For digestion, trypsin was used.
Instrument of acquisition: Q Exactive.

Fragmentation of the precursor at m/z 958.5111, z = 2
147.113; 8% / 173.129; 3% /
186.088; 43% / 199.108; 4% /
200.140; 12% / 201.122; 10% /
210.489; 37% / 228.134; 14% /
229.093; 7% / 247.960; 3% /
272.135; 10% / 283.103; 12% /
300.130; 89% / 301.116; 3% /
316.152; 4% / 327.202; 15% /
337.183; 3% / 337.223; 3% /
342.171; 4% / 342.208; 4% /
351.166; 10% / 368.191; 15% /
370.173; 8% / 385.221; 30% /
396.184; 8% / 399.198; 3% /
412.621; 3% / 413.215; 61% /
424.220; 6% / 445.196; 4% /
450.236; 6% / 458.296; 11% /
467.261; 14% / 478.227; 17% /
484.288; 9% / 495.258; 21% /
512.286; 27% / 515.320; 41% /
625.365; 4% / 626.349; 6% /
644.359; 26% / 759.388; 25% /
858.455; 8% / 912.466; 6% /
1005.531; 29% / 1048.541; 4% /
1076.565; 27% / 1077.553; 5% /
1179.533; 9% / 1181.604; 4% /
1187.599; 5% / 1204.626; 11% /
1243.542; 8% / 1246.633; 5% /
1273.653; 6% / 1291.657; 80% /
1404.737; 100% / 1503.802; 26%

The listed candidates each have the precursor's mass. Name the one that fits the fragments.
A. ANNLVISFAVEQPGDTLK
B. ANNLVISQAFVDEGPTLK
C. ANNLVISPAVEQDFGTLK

Select B (ANNLVISQAFVDEGPTLK).

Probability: 99%
Peak assignments:
| m/z | ion |
|---|---|
| 147.113 | y1 |
| 458.296 | y4 |
| 515.320 | y5 |
| 644.359 | y6 |
| 759.388 | y7 |
| 858.455 | y8 |
| 1005.531 | y9 |
| 1076.565 | y10 |
| 1204.626 | y11 |
| 1291.657 | y12 |
| 1404.737 | y13 |
| 1503.802 | y14 |
| 186.088 | b2 |
| 300.130 | b3 |
| 413.215 | b4 |
| 512.286 | b5 |
| 625.365 | b6 |
| 626.349 | y6-18 |
| 1187.599 | y11-17 |
| 1273.653 | y12-18 |
| 283.103 | b3-17 |
| 396.184 | b4-17 |
| 495.258 | b5-17 |
| 272.135 | a3 |
| 385.221 | a4 |
| 484.288 | a5 |
| 173.129 | internal IS-28 |
| 199.108 | internal PT |
| 200.140 | internal NL-28 |
| 201.122 | internal IS |
| 228.134 | internal NL |
| 229.093 | internal NN |
| 327.202 | internal NLV |